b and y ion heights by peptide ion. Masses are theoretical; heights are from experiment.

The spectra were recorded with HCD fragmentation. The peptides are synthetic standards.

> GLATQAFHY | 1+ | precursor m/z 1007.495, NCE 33
171.113; 9 b2 / 182.081; 4 y1 / 242.150; 17 b3 /
319.140; 100 y2 / 466.208; 24 y3 / 537.246; 13 y4 /
542.293; 9 b6 / 689.362; 6 b7 / 766.352; 8 y6 /
826.421; 17 b8

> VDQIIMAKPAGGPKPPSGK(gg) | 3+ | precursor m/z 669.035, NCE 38
215.103; 18 b2 / 261.156; 16 y1 / 318.177; 8 y2 /
343.161; 52 b3 / 405.209; 4 y3 / 456.245; 11 b4 /
502.262; 13 y4 / 534.299; 3 b10^2 / 553.801; 10 y11^2 /
599.315; 100 y5 / 617.849; 6 y12^2 / 718.888; 4 y14^2 /
775.430; 11 y15^2 / 824.462; 11 y7 / 881.484; 8 y8 /
938.505; 27 y9 / 1009.543; 9 y10 / 1106.595; 73 y11 /
1234.690; 5 y12 / 1305.727; 6 y13

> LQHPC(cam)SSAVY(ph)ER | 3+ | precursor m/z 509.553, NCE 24
175.119; 12 y1 / 304.162; 11 y2 / 318.650; 3 b5^2 /
323.633; 45 y4^2 / 359.152; 28 y5^2 / 362.166; 5 b6^2 /
379.209; 19 b3 / 405.682; 13 b7^2 / 441.200; 25 b8^2 /
490.735; 5 b9^2 / 547.191; 100 y3 / 574.726; 38 y9^2 /
643.255; 11 y10^2 / 646.260; 84 y4 / 707.284; 5 y11^2 /
717.297; 52 y5 / 723.324; 10 b6 / 804.329; 14 y6 /
810.356; 22 b7 / 881.393; 49 b8 / 891.361; 12 y7

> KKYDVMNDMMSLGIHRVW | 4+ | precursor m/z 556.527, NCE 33
129.102; 89 b2^2 / 205.097; 49 y1 / 257.197; 11 b2 /
268.147; 13 b4^2 / 299.166; 29 y4^2 / 304.166; 7 y2 /
317.682; 8 b5^2 / 323.187; 7 y8^3 / 355.708; 5 y5^2 /
383.202; 10 b6^2 / 384.219; 32 y6^2 / 420.261; 5 b3 /
440.223; 5 b7^2 / 440.761; 29 y7^2 / 460.267; 42 y3 /
484.277; 70 y8^2 / 497.737; 32 b8^2 / 530.584; 3 y13^3 /
535.287; 27 b4 / 549.797; 95 y9^2 / 563.257; 5 b9^2 /
597.326; 95 y4 / 615.318; 45 y10^2 / 634.356; 49 b5 /
672.293; 4 b11^2 / 672.831; 41 y11^2 / 710.410; 20 y5 /
729.853; 54 y12^2 / 765.396; 17 b6 / 767.431; 100 y6 /
880.515; 23 y7 / 967.547; 35 y8 / 994.466; 7 b8 /
1098.588; 10 y9

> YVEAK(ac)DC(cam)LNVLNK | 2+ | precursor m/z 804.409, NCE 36
147.113; 23 y1 / 261.156; 78 y2 / 263.139; 100 b2 /
374.240; 60 y3 / 392.182; 34 b3 / 463.219; 9 b4 /
473.308; 30 y4 / 573.303; 4 y9^2 / 587.351; 37 y5 /
633.324; 3 b5 / 700.435; 18 y6 / 748.351; 3 b6 /
860.466; 30 y7 / 908.382; 1 b7 / 975.493; 48 y8 /
1135.509; 1 b9 / 1145.598; 18 y9 / 1216.635; 19 y10 /
1345.678; 16 y11

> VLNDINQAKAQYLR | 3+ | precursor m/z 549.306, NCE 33
175.119; 24 y1 / 213.160; 40 b2 / 288.203; 17 y2 /
327.203; 4 b3 / 442.230; 18 b4 / 451.266; 37 y3 /
546.301; 6 y9^2 / 555.314; 5 b5 / 579.325; 39 y4 /
602.844; 8 y10^2 / 650.362; 100 y5 / 660.357; 18 y11^2 /
717.378; 14 y12^2 / 736.399; 2 b13^2 / 773.920; 6 y13^2 /
778.457; 2 y6 / 849.494; 3 y7 / 977.553; 3 y8 /
1091.596; 59 y9 / 1204.680; 7 y10 / 1319.707; 3 y11

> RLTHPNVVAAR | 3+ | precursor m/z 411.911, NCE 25
175.119; 4 y1 / 246.156; 2 y2 / 254.653; 6 b4^2 /
317.193; 18 y3 / 360.201; 26 b6^2 / 363.716; 100 y7^2 /
371.240; 4 b3 / 409.735; 15 b7^2 / 416.262; 33 y4 /
459.269; 3 b8^2 / 494.788; 3 b9^2 / 508.299; 85 b4 /
515.330; 26 y5 / 629.373; 19 y6 / 726.426; 7 y7

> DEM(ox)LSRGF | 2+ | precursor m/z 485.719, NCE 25
166.086; 8 y1 / 223.108; 11 y2 / 245.077; 39 b2 /
363.684; 45 y6^2 / 374.668; 3 b6^2 / 379.209; 14 y3 /
392.112; 55 b3 / 403.179; 2 b7^2 / 428.205; 7 y7^2 /
466.241; 94 y4 / 505.196; 6 b4 / 579.325; 100 y5 /
592.228; 2 b5 / 726.360; 79 y6 / 748.329; 12 b6 /
805.351; 7 b7

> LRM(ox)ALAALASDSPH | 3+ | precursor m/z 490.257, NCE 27
156.077; 14 y1 / 253.130; 42 y2 / 307.132; 7 y6^2 /
336.697; 12 b6^2 / 340.162; 11 y3 / 363.674; 5 y7^2 /
372.215; 33 b7^2 / 428.757; 23 b8^2 / 455.188; 19 y4 /
464.276; 6 b9^2 / 488.265; 6 b4 / 542.221; 69 y5 /
601.349; 10 b5 / 613.258; 93 y6 / 672.386; 40 b6 /
726.342; 21 y7 / 743.423; 100 b7 / 856.507; 24 b8 /
868.416; 5 y9